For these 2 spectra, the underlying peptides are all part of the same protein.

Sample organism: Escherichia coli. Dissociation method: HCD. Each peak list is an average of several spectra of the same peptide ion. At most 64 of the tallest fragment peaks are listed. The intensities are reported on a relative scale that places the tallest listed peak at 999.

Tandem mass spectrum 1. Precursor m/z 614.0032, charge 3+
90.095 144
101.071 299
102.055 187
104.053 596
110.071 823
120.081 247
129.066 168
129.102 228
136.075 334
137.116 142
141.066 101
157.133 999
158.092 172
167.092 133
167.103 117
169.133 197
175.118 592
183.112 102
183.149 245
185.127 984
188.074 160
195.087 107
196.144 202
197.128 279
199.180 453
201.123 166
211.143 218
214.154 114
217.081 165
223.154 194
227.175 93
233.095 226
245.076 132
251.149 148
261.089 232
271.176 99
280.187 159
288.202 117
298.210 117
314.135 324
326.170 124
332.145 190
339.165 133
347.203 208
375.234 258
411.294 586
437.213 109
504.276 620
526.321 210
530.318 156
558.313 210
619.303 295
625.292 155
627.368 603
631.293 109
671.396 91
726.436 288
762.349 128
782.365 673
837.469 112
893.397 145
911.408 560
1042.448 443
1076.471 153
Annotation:
immonium Q 101.071
immonium E 102.055
immonium H 110.071
y(1) 185.127
a(2) 199.180
b(2) 227.175
y(2) 298.210
internal-GHH 332.145
y(3) 411.294
internal-HIAD 437.213
y(4) 526.321
a(5) 530.318
b(5) 558.313
y(5) 627.368
b(6) 671.396
y(6) 726.436
y(7)-NH3 837.469
Call: LIGHHIADEQVTDILR(+10.01)
Estimated probability: 0.99

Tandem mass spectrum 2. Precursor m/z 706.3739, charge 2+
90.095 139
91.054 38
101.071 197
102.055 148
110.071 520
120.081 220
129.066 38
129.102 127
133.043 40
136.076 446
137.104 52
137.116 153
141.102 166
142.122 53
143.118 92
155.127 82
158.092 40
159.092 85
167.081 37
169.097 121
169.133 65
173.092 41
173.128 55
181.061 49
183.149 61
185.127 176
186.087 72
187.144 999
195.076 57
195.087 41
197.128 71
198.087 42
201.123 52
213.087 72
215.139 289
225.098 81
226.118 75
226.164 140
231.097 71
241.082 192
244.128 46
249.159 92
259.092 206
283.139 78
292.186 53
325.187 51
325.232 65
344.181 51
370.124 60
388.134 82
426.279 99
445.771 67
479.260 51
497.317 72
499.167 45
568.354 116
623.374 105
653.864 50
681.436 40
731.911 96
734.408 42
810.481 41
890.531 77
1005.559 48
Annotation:
immonium E 102.055
y(1)-H2O 137.116
y(1) 155.127
a(2) 187.144
b(2)-H2O 197.128
b(2) 215.139
internal-AAT-H2O 226.118
y(2) 226.164
internal-AAT 244.128
y(3) 325.232
b(3) 344.181
internal-EEE-H2O 370.124
internal-EEE 388.134
y(4) 426.279
y(5) 497.317
y(6) 568.354
y(7) 681.436
y(8) 810.481
Call: TLEEEEIAATVAK(+8.01)
Estimated probability: 0.99

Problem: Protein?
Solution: Phenylalanine--tRNA ligase beta subunit (pheT, P07395).

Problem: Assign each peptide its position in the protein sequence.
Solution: LIGHHIADEQVTDILR (416-431), TLEEEEIAATVAK (768-780).

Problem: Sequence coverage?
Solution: Coverage: 29 of 795 residues, 4%.